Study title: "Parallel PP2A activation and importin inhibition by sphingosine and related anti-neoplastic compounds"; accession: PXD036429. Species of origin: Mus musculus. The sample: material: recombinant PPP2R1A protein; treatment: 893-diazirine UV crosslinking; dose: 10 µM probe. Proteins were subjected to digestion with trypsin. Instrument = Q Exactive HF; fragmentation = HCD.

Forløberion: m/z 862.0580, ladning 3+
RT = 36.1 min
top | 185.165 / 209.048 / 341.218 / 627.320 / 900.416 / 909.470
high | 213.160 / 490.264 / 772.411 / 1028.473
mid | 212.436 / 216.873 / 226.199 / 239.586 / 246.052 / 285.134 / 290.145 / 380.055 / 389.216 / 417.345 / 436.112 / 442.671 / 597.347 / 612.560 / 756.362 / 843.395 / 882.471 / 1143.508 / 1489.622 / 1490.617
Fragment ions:
ion	m/z
a2+	185.165
b2+	213.160
internal FH	285.134
y2+	290.145
b3+	341.218
y3+	389.216
y4+	490.264
y5+	627.320
y6+	756.362
b6+	772.411
y7+	843.395
y8+	900.416
b7+	909.470
y9+	1028.473
y10+	1143.508
y14+	1489.622
y14+ iso1	1490.617
Putative peptide: LVQFHFHWGSSDDQGSEHTVDR (confidence 0.99)
Molecular formula: C113H158N34O37
Precursor error: -0.2 ppm
Explained intensity: 75%
Protein match: Carbonic anhydrase 2 (CA2, P00921)
Neutral mass: 2583.152 Da